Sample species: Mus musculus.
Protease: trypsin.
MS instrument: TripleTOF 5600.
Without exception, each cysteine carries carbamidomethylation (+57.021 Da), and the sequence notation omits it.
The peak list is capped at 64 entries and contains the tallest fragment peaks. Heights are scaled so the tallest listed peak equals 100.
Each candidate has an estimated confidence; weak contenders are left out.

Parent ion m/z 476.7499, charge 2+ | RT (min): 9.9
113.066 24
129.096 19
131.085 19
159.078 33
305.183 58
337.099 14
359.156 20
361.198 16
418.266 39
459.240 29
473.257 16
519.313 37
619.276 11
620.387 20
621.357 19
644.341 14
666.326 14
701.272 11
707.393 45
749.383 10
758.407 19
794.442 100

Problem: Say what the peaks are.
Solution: 305.18 = y3, 418.27 = y4, 519.31 = y5, 707.39 = y7, 159.08 = b2

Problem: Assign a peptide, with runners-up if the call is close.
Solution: GTSSTTITGK 99%

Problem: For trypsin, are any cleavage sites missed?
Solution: Missed sites: 0.

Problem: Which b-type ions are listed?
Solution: b2.